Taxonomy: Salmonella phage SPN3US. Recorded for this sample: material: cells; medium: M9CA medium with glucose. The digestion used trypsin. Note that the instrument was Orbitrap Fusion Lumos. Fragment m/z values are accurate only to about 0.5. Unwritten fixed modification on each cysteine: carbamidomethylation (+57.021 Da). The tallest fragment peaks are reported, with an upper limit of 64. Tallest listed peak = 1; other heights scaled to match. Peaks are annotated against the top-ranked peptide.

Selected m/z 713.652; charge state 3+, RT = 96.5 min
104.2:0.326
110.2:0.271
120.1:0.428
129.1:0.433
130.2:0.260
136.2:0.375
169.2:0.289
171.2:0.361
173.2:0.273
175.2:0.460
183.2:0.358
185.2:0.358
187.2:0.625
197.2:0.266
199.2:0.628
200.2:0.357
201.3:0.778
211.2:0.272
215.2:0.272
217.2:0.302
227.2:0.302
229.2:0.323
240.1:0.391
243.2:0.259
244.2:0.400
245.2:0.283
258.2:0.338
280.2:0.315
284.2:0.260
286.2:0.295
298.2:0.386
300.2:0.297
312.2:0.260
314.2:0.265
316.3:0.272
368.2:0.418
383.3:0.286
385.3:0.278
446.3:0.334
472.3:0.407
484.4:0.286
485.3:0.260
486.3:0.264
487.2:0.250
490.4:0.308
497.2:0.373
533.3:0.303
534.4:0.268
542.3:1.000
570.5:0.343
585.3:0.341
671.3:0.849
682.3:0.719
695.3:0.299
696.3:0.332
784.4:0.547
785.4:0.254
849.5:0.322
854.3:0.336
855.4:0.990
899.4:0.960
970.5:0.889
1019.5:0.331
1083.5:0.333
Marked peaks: imm M at 104.2, imm F at 120.1, imm Y at 136.2, y1 at 175.2, b2 at 240.1, y3^2 at 243.2, b3 at 368.2, b9-H2O^2 at 484.4, y3 at 485.3, b4 at 497.2, y4 at 542.3, b11^2 at 585.3, y5 at 671.3, b6 at 682.3, y6 at 784.4, y6+i at 785.4, b8 at 854.3, y7 at 899.4, y8 at 970.5, y9 at 1083.5
Possible identities:
1. [-17.0265]-QQQENAGDMALADLEGFYR - 99%
Modifications: cyclisation to pyroglutamate on the N-terminus
Monoisotopic mass: 2137.9375 Da
Matched intensity: 39%
Bond coverage: 13 of 18
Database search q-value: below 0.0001